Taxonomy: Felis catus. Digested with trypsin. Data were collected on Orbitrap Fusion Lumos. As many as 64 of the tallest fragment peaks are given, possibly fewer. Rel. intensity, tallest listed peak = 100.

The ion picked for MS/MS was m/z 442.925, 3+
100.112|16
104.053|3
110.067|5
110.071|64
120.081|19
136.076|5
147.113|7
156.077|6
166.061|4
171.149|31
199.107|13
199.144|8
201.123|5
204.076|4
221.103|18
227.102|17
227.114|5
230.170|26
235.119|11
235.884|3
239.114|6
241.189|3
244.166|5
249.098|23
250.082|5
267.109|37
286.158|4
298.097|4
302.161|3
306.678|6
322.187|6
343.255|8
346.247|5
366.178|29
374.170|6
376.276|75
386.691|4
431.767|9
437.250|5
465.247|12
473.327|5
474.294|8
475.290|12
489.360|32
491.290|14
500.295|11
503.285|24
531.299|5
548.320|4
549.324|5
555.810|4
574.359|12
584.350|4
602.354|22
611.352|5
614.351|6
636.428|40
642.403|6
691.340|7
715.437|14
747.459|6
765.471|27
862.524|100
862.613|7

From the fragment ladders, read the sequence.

The 3+ precursor at m/z 442.925 corresponds to a neutral mass of 1325.753 Da.

y ions in order from the C-terminus, measured from water plus a proton (19.018):
y1 376.276: +357.258 = K(+229.16)
y2 489.360: +113.084 = L/I
y3 636.428: +147.068 = F
y4 765.471: +129.043 = E
y5 862.524: +97.053 = P
Spacing between the final y ion and MH+: 464.24 = a gap (residues unknown)

In the b series, reading runs from the N-terminus and begins at a proton (1.007):
b2 199.144: +198.137 = perhaps V + V
b4 465.247: +266.103 = possibly E + H
b6 691.340: +226.093 = possibly E + P
How far from the last b ion to MH+ minus water? 617.41 = a gap (residues unknown)

The steps fix <198.137><266.103>PEFLK(tmt), where a mass stands for residues that they leave open. Any L could be I.

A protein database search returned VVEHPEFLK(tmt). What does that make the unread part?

VV accounts for the 198.137 gap (calc. 198.137).
EH accounts for the 266.103 gap (calc. 266.102).
Peptide mass: 1325.755 Da (calculated).

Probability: 0.99
Assignments: 862.524 = y5+, 376.276 = y1+, 110.071 = imm H, 636.428 = y3+, 267.109 = internal EH, 489.360 = y2+, 171.149 = a2+, 366.178 = internal VEH, 765.471 = y4+, 230.170 = tag ion, 249.098 = internal EH-H2O, 120.081 = imm F, 227.102 = internal PE, 491.290 = y6-H2O++, 199.107 = internal PE-CO, 465.247 = b4+, 500.295 = y6++, 235.119 = internal HP, 431.767 = y5++, 199.144 = b2+, 691.340 = b6+, 239.114 = internal EH-CO, 374.170 = internal PEF, 747.459 = y4-H2O+, 614.351 = y8++, 437.250 = parent-NH3+++, 555.810 = y7-H2O++